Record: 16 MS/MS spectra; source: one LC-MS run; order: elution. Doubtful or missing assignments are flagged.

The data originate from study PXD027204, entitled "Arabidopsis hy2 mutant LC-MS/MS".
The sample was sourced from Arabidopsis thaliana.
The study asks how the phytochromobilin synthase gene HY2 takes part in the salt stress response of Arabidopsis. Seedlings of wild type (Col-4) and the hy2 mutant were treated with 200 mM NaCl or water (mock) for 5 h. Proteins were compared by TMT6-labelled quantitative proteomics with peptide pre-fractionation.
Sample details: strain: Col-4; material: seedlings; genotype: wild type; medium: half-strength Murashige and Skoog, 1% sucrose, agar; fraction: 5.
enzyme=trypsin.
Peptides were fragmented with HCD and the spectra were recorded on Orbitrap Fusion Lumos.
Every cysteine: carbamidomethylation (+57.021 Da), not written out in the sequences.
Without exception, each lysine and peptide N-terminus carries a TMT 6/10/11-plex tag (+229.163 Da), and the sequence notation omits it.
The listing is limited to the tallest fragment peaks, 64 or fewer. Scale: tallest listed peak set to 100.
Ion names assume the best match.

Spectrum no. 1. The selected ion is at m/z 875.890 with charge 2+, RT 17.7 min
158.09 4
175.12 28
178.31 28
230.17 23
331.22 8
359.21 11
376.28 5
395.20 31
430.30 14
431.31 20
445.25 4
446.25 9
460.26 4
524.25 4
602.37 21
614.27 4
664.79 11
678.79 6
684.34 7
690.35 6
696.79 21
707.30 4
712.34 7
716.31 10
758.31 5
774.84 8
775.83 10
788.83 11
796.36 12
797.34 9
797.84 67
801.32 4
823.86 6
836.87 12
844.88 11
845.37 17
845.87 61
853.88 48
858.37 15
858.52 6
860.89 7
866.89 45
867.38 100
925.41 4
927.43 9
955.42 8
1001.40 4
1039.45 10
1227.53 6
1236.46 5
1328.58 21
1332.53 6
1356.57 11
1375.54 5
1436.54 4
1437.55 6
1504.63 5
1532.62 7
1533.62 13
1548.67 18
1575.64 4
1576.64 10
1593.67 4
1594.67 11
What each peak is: 175.12 is y1 +R, 395.20 is y3 +GY, 524.25 is y4 +E, 796.36 is y7 +SAN, 925.41 is y8 +E, 1039.45 is y9 +N, 696.79 is y12 2+ +TTE(na), 359.21 is b1 +E, 460.26 is b2 +T, 712.34 is b4 +TE(na), 955.42 is b6 +NE, 1227.53 is b9 +SAN, 1356.57 is b10 +E, 158.09 is y1-NH3, 1375.54 is y12-NH3, 331.22 is a1, 684.34 is a4, 927.43 is a6, 1328.58 is a10, 866.89 is p-H2O 2+, 867.38 is p-NH3 2+, 230.17 is tag ion
Best match: ETTENESANEGYR, carrying a sodium ion in place of a proton (+21.982 Da) at an undetermined site - high, 90%

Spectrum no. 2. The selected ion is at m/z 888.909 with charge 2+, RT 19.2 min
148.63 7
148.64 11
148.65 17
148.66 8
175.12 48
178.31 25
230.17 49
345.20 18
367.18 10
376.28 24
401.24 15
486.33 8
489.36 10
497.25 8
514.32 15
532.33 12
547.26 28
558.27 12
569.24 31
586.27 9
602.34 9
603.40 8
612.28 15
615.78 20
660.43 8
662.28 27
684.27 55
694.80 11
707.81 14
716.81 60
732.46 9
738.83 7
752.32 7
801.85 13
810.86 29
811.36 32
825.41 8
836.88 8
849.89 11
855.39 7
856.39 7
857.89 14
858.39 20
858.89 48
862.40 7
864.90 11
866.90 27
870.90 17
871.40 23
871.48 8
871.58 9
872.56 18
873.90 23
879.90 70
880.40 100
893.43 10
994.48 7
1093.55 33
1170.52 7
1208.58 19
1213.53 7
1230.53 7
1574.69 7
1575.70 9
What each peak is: 175.12 is y1 +R, 893.43 is y9, 994.48 is y10 +T, 1093.55 is y11 +V, 1208.58 is y12 +D, 716.81 is y14 2+ +SD(na), 345.20 is b1 +D, 569.24 is b3 +SD(na), 684.27 is b4 +D, 707.81 is y14-H2O 2+, 879.90 is p-H2O 2+, 880.40 is p-NH3 2+, 230.17 is tag ion
Best match: DSDDVTPSSSSSSVR + a sodium ion in place of a proton (+21.982 Da) (site open) - low, 40%; something else - low, 60%

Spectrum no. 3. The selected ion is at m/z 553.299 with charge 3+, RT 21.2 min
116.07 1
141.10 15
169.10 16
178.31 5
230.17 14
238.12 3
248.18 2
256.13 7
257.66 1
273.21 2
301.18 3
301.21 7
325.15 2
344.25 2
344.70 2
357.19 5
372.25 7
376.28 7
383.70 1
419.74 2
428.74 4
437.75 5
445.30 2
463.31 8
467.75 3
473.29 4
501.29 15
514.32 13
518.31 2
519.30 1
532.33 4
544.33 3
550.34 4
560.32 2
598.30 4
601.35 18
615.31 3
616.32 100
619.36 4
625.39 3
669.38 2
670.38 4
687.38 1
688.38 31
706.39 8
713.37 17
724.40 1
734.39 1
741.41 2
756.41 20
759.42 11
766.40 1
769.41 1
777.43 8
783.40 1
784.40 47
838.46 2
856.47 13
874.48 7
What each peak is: no ion series assigned
Best match: none found

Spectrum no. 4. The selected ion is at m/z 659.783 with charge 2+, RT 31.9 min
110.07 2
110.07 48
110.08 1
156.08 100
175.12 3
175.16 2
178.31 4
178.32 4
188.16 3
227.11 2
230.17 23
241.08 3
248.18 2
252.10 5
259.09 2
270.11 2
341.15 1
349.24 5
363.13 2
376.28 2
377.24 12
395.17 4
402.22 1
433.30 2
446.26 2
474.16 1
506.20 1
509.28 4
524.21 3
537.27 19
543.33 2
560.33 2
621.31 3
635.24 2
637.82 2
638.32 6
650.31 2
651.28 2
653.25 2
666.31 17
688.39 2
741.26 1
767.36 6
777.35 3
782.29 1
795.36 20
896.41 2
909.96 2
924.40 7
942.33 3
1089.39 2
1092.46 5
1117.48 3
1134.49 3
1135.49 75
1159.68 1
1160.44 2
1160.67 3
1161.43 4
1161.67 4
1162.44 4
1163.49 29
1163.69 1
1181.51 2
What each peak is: 156.08 is y1 +H, 227.11 is y2 +A, 395.17 is y4 +D(-h2o)A, 524.21 is y5 +E, 653.25 is y6 +E, 782.29 is y7 +E, 942.33 is y8 +C, 377.24 is b1 +F, 537.27 is b2 +C, 666.31 is b3 +E, 795.36 is b4 +E, 924.40 is b5 +E, 1092.46 is b7 +D(-h2o)A, 1163.49 is b8 +A, 506.20 is y5-H2O, 635.24 is y6-H2O, 777.35 is b4-H2O, 349.24 is a1, 509.28 is a2, 638.32 is a3, 767.36 is a4, 896.41 is a5, 1135.49 is a8, 241.08 is int EE-H2O, 259.09 is int EE, 110.07 is immonium H, 230.17 is tag ion
Best match: FCEEED(-h2o)AAH - high, 90%

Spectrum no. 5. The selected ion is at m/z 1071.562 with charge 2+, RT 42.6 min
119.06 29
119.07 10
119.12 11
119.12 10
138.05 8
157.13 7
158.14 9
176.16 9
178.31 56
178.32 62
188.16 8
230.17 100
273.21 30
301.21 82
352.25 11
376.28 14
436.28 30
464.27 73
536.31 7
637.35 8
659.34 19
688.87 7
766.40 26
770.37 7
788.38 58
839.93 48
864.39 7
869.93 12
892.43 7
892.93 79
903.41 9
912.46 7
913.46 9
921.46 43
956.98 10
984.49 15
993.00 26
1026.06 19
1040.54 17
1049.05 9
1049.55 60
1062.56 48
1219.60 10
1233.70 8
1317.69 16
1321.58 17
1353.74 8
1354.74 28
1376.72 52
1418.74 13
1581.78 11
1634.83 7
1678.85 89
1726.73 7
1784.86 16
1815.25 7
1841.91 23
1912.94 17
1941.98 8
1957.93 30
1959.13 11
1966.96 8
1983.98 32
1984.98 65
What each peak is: 376.28 is y1 +K, 536.31 is y2 +C, 637.35 is y3 +T, 788.38 is y4 +E(na), 903.41 is y5 +D, 1317.69 is y7 +GK, 1418.74 is y8 +T, 1678.85 is y10 +PY, 839.93 is y10 2+, 1841.91 is y11 +Y, 921.46 is y11 2+, 301.21 is b1 +A, 464.27 is b2 +Y, 1354.74 is b8, 770.37 is y4-H2O, 912.46 is y11-H2O 2+, 273.21 is a1, 436.28 is a2, 1062.56 is p-H2O 2+, 230.17 is tag ion
Best match: AYPYTGKDETCK with a sodium ion in place of a proton (+21.982 Da); the site is not settled - high, 90%

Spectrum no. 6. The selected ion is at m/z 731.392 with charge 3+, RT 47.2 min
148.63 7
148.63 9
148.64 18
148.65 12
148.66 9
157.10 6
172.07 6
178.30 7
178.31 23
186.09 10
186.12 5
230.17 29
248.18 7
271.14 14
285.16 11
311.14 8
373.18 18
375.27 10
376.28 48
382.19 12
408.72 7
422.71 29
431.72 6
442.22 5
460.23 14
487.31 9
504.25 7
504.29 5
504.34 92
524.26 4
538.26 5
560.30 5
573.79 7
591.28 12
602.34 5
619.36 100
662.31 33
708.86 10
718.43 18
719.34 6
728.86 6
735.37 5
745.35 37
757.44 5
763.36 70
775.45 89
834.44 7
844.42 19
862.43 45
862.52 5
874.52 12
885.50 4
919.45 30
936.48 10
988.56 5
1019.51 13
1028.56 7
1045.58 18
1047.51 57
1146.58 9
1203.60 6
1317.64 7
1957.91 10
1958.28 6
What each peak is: 376.28 is y1 +K, 504.34 is y2 +Q, 619.36 is y3 +N(deam), 718.43 is y4 +V, 775.45 is y5 +G, 874.52 is y6 +V, 988.56 is y7 +N, 1045.58 is y8 +G, 504.25 is b2 +NC, 591.28 is b3 +S, 662.31 is b4 +A, 763.36 is b5 +T, 862.43 is b6 +V, 919.45 is b7 +G, 1047.51 is b8 +Q, 1146.58 is b9 +V, 1203.60 is b10 +G, 1317.64 is b11 +N, 487.31 is y2-NH3, 602.34 is y3-NH3, 1028.56 is y8-NH3, 745.35 is b5-H2O, 844.42 is b6-H2O, 735.37 is a5, 834.44 is a6, 1019.51 is a8, 157.10 is int VG, 172.07 is int GN, 186.09 is int GQ, 271.14 is int VGN, 285.16 is int VGQ, 230.17 is tag ion
Best match: NCSATVGQVGNVGVN(deam)QK picked at isotope +1 - high, 85%; something else - very low, 15%

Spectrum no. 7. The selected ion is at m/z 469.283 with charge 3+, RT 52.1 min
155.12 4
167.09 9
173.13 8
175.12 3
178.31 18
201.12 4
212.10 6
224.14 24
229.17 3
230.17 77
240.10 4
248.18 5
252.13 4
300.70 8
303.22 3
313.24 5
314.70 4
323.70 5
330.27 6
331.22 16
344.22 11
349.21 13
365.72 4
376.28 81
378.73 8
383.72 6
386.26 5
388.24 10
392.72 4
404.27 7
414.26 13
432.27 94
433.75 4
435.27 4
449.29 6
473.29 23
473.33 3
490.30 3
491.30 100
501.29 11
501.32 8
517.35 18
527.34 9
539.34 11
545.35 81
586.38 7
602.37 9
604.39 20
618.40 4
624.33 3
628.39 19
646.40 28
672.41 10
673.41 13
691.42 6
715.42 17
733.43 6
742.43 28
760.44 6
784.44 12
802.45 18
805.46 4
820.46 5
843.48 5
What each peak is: 376.28 is y1 +K, 491.30 is y2 +D, 604.39 is y3 +L, 673.41 is y4 +S(-h2o), 760.44 is y5 +S, 331.22 is b1 +T, 432.27 is b2 +T, 545.35 is b3 +L, 646.40 is b4 +T, 733.43 is b5 +S, 802.45 is b6 +S(-h2o), 473.29 is y2-H2O, 586.38 is y3-H2O, 742.43 is y5-H2O, 843.48 is y6-H2O, 414.26 is b2-H2O, 527.34 is b3-H2O, 628.39 is b4-H2O, 715.42 is b5-H2O, 784.44 is b6-H2O, 303.22 is a1, 404.27 is a2, 517.35 is a3, 618.40 is a4, 230.17 is tag ion
Best match: TTLTSS(-h2o)LDK - moderate, 75%; TTLTS(-h2o)SLDK - very low, 10%
The fragments leave the site open.

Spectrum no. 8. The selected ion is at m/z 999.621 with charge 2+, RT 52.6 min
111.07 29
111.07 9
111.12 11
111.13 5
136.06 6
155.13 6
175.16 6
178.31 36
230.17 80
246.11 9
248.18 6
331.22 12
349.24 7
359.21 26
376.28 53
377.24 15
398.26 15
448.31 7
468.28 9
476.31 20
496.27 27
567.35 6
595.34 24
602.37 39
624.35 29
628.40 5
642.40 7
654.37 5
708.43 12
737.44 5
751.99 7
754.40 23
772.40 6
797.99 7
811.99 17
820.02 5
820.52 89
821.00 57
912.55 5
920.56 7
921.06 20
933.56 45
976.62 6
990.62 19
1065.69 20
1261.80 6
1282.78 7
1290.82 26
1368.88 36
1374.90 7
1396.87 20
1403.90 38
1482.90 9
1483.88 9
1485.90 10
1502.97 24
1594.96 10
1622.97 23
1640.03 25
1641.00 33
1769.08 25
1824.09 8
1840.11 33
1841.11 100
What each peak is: 376.28 is y1 +K, 624.35 is y3 +PE(na), 737.44 is y4 +I, 933.56 is y6 +PV, 1290.82 is y7 +K, 1403.90 is y8 +I, 1502.97 is y9 +V, 751.99 is y9 2+, 1640.03 is y10 +H, 820.52 is y10 2+, 359.21 is b1 +E, 496.27 is b2 +H, 595.34 is b3 +V, 708.43 is b4 +I, 1065.69 is b5 +K, 1261.80 is b7 +PV, 1374.90 is b8 +I, 1622.97 is b10 +PE(na), 811.99 is b10 2+, 331.22 is a1, 468.28 is a2, 567.35 is a3, 1594.96 is a10, 990.62 is p-H2O 2+, 230.17 is tag ion
Best match: EHVIKPVIPEK, carrying a sodium ion in place of a proton (+21.982 Da) at an undetermined site - high, 90%

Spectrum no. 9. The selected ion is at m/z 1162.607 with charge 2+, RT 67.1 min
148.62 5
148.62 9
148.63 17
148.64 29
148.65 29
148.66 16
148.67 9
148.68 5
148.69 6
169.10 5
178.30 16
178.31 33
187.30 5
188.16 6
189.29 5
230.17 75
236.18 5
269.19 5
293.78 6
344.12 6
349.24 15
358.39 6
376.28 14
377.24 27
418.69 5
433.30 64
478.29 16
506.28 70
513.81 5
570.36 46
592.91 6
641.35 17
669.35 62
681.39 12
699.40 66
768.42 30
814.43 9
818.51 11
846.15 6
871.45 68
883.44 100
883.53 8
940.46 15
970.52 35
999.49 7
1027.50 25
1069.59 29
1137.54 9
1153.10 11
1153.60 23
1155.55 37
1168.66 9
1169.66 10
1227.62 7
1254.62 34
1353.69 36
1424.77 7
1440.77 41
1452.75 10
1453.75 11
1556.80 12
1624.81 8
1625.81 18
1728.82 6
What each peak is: 376.28 is y1 +K, 433.30 is y2 +G, 570.36 is y3 +H, 699.40 is y4 +E, 814.43 is y5 +D, 871.45 is y6 +G, 970.52 is y7 +V, 1069.59 is y8 +V, 1168.66 is y9 +V, 1440.77 is y12 +GSQ, 377.24 is b1 +F, 506.28 is b2 +E, 669.35 is b3 +Y, 768.42 is b4 +V, 883.44 is b5 +N(deam), 940.46 is b6 +G, 1027.50 is b7 +S, 1155.55 is b8 +Q, 1254.62 is b9 +V, 1353.69 is b10 +V, 1452.75 is b11 +V, 1624.81 is b13 +GD, 681.39 is y4-H2O, 1137.54 is b8-H2O, 349.24 is a1, 478.29 is a2, 641.35 is a3, 1424.77 is a11, 1153.10 is p-H2O 2+, 1153.60 is p-NH3 2+, 230.17 is tag ion, 1169.66 is y9 13C, 1453.75 is b11 13C, 1625.81 is b13 13C
Best match: FEYVN(deam)GSQVVVGDEHGK picked at isotope +1 - high, 90%

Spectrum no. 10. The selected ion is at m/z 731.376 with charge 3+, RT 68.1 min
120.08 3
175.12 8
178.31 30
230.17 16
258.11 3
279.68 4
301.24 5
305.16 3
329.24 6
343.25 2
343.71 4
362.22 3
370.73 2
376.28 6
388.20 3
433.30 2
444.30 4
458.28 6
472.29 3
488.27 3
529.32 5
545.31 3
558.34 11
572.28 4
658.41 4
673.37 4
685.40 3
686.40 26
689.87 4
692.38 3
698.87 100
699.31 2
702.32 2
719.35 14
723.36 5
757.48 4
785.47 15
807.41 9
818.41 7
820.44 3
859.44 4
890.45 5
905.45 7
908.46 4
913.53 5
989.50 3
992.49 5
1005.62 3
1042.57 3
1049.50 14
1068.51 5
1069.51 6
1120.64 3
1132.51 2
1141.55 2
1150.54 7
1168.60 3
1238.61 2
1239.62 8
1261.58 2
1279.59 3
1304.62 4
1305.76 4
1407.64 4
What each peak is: 175.12 is y1 +R, 572.28 is y5, 719.35 is y6 +F, 818.41 is y7 +V, 905.45 is y8 +S, 1049.50 is y10 +GS, 1150.54 is y11 +T, 1279.59 is y12 +E, 1407.64 is y13 +Q, 444.30 is b2 +TI, 558.34 is b3 +N, 686.40 is b4 +Q, 785.47 is b5 +V, 913.53 is b6 +Q, 1042.57 is b7 +E, 702.32 is y6-NH3, 1261.58 is y12-H2O, 658.41 is a4, 757.48 is a5, 120.08 is immonium F, 230.17 is tag ion
Best match: TINQVQETGSSVFD(-h2o)ATQR - low, 60%; TINQVQETGSSVFDAT(-h2o)QR - very low, 25%; something else - very low, 15%
The fragments leave the site open.

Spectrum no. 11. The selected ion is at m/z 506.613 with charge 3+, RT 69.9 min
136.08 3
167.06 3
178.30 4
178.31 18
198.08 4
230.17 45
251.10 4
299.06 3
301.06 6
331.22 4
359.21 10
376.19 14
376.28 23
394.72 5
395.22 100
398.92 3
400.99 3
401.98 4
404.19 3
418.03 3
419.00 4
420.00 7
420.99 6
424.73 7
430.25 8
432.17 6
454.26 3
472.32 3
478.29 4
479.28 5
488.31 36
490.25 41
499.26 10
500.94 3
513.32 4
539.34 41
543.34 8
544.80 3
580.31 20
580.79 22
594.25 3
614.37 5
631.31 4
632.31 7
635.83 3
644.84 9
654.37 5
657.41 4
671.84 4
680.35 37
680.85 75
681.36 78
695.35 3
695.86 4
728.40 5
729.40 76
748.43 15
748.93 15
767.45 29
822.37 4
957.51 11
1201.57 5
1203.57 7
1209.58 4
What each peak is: 376.28 is y1 +K, 539.34 is y2 +Y, 654.37 is y3 +D, 767.45 is y4 +L, 544.80 is y7 2+ +LAD(na), 580.31 is y8 2+ +A, 359.21 is b1 +E, 430.25 is b2 +A, 543.34 is b3 +L, 614.37 is b4 +A, 331.22 is a1, 136.08 is immonium Y, 230.17 is tag ion
Best match: EALADLDYK with a sodium ion in place of a proton (+21.982 Da); the site is not settled - high, 90%

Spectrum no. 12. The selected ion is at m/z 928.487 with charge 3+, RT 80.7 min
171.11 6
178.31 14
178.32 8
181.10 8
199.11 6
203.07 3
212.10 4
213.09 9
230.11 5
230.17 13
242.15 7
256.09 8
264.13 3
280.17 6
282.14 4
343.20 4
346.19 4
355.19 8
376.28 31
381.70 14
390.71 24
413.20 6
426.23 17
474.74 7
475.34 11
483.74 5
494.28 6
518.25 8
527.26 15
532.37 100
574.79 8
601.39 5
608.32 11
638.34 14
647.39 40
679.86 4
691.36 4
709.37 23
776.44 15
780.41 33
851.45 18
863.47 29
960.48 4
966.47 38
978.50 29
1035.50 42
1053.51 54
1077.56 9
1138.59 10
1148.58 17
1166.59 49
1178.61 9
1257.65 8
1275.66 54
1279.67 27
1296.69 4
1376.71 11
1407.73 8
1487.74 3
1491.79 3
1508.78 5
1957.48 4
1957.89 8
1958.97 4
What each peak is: 376.28 is y1 +K, 475.34 is y2 +V, 532.37 is y3 +G, 647.39 is y4 +N(deam), 776.44 is y5 +E, 863.47 is y6 +S, 978.50 is y7 +D, 1077.56 is y8 +V, 1178.61 is y9 +T, 1275.66 is y10 +P, 638.34 is y10 2+, 1376.71 is y11 +T, 494.28 is b2 +TY, 608.32 is b3 +N, 709.37 is b4 +T, 780.41 is b5 +A, 851.45 is b6 +A, 966.47 is b7 +D, 1053.51 is b8 +S, 1166.59 is b9 +L, 1279.67 is b10 +L, 1407.73 is b11 +Q, 1508.78 is b12 +T, 960.48 is y7-H2O, 1257.65 is y10-H2O, 679.86 is y11-H2O 2+, 1487.74 is y12-NH3, 691.36 is b4-H2O, 1035.50 is b8-H2O, 1148.58 is b9-H2O, 1138.59 is a9, 171.11 is int TP-CO, 181.10 is int TP-H2O, 199.11 is int TP, 203.07 is int DS, 212.10 is int QT-H2O, 230.11 is int QT, 242.15 is int LQ, 343.20 is int LQT, 413.20 is int PTVD, 230.17 is tag ion
Best match: TYNTAADSLLQTPTVDSEN(deam)GVK - very high, 99%

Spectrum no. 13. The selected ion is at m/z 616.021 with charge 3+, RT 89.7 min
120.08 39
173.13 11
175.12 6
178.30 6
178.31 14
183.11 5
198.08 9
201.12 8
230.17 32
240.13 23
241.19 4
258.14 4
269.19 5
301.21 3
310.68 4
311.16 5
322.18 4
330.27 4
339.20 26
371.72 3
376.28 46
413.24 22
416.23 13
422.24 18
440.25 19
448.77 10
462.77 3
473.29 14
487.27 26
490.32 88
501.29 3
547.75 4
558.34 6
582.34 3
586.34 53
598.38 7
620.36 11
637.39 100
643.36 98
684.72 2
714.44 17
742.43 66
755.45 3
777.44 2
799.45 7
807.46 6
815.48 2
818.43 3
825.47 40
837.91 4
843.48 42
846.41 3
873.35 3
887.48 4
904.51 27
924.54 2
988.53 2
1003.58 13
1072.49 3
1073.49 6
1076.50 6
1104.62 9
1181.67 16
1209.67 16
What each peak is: 376.28 is y1 +K, 490.32 is y2 +N, 637.39 is y3 +F, 904.51 is y6 +D(-h2o)GL, 1003.58 is y7 +V, 1104.62 is y8 +T, 301.21 is b1 +A, 416.23 is b2 +D, 487.27 is b3 +A, 586.34 is b4 +V, 643.36 is b5 +G, 742.43 is b6 +V, 843.48 is b7 +T, 1209.67 is b11, 473.29 is y2-NH3, 620.36 is y3-NH3, 310.68 is y3-NH3 2+, 887.48 is y6-NH3, 825.47 is b7-H2O, 924.54 is b8-H2O, 558.34 is a4, 714.44 is a6, 815.48 is a7, 1181.67 is a11, 173.13 is int VT-CO, 183.11 is int VT-H2O, 201.12 is int VT, 240.13 is int GVT-H2O, 258.14 is int GVT, 120.08 is immonium F, 230.17 is tag ion
Best match: ADAVGVTVD(-h2o)GLFNK - high, 85%; something else - very low, 15%

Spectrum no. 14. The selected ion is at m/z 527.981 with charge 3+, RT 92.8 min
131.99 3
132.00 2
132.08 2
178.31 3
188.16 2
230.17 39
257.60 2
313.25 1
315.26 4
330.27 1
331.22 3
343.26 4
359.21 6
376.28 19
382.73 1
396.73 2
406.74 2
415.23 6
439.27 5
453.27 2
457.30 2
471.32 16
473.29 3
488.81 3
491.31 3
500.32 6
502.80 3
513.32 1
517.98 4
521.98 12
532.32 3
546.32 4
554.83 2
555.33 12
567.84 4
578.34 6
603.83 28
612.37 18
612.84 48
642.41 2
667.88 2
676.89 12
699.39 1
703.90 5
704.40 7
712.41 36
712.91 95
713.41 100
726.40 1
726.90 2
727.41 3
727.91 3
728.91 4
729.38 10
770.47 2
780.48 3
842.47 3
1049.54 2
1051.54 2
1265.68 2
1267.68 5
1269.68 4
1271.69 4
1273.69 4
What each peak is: no ion series assigned
Best match: no reliable match

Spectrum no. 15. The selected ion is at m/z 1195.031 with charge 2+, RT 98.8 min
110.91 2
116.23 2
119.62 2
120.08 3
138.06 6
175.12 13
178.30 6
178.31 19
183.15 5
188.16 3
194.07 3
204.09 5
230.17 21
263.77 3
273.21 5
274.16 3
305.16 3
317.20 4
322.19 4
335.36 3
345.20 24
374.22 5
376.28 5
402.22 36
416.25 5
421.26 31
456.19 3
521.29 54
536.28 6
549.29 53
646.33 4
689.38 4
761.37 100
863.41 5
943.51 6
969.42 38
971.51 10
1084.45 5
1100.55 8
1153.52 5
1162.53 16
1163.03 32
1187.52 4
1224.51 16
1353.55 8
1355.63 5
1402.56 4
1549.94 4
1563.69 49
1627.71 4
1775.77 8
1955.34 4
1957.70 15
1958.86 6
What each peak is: 175.12 is y1 +R, 322.19 is y2 +F, 421.26 is y3 +V, 536.28 is y4 +D, 969.42 is y7 +SCW, 1084.45 is y8 +D, 345.20 is b1 +D, 402.22 is b2 +G, 549.29 is b3 +F, 761.37 is b5 +PD, 971.51 is b7 +PI, 1100.55 is b8 +E, 305.16 is y2-NH3, 1224.51 is y10-CH4SO, 1353.55 is y11-CH4SO, 1563.69 is y13-CH4SO, 1775.77 is y15-CH4SO, 1355.63 is b11-CH4SO, 317.20 is a1, 374.22 is a2, 521.29 is a3, 943.51 is a7, 1162.53 is p-CH4SO 2+, 120.08 is immonium F, 230.17 is tag ion, 1163.03 is p-CH4SO 2+ 13C
Best match: DGFPDPIEGM(ox)DSCWDVFR picked at isotope +1 - very high, 99%

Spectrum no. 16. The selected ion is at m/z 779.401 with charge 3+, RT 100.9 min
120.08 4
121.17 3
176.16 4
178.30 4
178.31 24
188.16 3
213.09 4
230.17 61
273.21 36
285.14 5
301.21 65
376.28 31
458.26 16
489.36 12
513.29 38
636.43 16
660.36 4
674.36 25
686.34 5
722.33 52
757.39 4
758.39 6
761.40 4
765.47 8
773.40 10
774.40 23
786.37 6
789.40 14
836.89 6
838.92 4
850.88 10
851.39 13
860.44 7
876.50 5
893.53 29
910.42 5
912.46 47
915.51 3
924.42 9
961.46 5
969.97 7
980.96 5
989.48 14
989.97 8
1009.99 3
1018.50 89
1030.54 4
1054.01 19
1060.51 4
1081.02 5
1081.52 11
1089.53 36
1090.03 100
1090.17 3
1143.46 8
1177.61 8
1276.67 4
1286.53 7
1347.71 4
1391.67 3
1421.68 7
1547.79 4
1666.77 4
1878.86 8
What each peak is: no ion series assigned
Best match: not identified